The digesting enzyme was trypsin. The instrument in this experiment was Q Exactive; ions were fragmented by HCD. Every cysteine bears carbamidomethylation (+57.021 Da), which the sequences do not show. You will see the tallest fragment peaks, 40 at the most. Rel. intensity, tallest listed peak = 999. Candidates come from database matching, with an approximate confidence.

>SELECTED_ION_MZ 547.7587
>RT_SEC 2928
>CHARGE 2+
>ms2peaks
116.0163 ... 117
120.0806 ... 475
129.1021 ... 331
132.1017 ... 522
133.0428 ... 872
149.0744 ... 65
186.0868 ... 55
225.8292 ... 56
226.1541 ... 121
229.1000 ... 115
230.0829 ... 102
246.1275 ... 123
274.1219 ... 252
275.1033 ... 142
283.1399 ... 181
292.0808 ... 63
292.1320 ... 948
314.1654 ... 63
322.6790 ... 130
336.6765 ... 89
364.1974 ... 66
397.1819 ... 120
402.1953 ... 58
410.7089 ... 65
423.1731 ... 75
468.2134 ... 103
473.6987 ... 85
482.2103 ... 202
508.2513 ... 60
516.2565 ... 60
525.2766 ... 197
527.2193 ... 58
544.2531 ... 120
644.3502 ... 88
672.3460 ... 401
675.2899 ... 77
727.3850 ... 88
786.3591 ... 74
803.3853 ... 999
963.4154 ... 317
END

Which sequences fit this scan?
KPGQNFMCL, 99%

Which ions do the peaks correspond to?
120.0806  immonium F
132.1017  y1+
133.0428  immonium C(cam)
186.0868  int GQ
226.1541  b2+
274.1219  y2-H2O+
283.1399  int PGQ
292.1320  y2+
336.6765  b6++
397.1819  int PGQN
402.1953  b7++
423.1731  y3+
473.6987  b8-NH3++
482.2103  b8++
508.2513  b5-NH3+
525.2766  b5+
544.2531  int PGQNF
644.3502  a6+
672.3460  b6+
675.2899  int PGQNFM
786.3591  b7-NH3+
803.3853  b7+
963.4154  b8+

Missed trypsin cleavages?
No, none.

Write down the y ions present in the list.
y1, y2 and y3.

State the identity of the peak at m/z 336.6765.
The ion b6++ accounts for m/z 336.6765: the first 6 residues (KPGQNF), charge 2+.